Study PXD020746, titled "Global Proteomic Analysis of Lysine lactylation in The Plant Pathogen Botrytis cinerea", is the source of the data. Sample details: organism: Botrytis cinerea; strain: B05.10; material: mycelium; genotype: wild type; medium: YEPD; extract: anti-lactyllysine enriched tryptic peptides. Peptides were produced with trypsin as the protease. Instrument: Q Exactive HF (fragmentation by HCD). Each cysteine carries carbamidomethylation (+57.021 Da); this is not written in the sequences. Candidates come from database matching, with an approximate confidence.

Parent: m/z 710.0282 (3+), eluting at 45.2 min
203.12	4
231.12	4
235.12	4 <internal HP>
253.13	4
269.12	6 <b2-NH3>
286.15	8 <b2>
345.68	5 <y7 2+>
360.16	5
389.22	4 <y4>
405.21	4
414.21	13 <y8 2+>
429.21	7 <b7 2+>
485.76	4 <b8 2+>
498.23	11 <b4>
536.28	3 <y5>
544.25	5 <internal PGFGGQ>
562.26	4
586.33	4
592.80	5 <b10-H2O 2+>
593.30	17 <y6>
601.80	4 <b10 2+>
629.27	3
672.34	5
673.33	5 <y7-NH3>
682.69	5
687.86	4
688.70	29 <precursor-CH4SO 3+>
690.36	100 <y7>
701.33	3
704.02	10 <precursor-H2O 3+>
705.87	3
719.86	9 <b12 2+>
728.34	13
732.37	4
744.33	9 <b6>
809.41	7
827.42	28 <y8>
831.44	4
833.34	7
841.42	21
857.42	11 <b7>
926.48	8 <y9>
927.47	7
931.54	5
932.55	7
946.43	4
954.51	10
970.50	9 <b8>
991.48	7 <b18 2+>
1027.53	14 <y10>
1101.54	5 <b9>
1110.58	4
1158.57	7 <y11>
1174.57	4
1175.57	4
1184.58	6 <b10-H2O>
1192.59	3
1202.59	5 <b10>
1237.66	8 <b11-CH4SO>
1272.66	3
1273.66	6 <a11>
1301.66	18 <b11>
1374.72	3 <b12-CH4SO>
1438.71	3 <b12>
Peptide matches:
* ERPDM[Oxidation]VLIMTVHPGFGGQK: 90%
* ERPDMVLIM[Oxidation]TVHPGFGGQK: 10%
The doubt is over which residue is modified.
Elemental formula: C93H150N26O27S2; Theoretical neutral mass: 2127.0605 Da; Precursor error: +1.1 ppm; Explained intensity: 71%; Observed mass: 2127.063 Da; Residues whose order the peaks leave open: E1-R2, P3-D4, M5-V6, G16-Q18